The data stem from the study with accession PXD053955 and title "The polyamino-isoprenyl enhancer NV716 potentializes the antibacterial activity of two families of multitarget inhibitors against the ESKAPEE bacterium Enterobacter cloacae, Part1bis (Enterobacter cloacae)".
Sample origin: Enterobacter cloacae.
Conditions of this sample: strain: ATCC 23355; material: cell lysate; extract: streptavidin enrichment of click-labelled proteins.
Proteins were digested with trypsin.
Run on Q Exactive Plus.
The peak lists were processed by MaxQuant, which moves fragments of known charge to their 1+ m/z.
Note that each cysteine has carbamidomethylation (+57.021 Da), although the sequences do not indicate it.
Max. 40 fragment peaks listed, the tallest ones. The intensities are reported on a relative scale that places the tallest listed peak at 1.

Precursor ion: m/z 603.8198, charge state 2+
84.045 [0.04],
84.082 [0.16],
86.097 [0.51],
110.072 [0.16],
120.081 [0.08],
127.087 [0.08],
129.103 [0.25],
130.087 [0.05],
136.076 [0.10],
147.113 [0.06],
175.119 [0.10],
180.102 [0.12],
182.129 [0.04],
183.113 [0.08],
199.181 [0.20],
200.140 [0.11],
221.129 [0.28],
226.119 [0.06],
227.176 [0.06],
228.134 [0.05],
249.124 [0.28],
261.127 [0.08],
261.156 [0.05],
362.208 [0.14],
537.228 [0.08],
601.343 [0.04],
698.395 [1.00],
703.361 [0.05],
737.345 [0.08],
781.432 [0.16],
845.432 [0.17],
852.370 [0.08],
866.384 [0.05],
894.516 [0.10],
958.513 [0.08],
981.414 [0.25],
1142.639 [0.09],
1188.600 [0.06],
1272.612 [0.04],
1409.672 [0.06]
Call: TFIM[+15.9949]PGQQLR
Confidence: 99%
Mods: oxidation on M4
Chemical formula: C53H87N15O15S
Calculated mass: 1205.6227 Da
Error: +2.0 ppm
Measured neutral mass: 1205.625 Da
Order not fixed by the main ion series: T1-F2, G6-L9
Marked peaks:
y6	698.40
immonium L/I	86.10
b2	249.12
a2	221.13
y7	845.43
y7-CH4SO	781.43
b3	362.21
y1	175.12
y8-CH4SO	894.52
immonium F	120.08
int IM[+15.9949]	261.13
y8	958.51
y5	601.34
immonium Q-NH3	84.05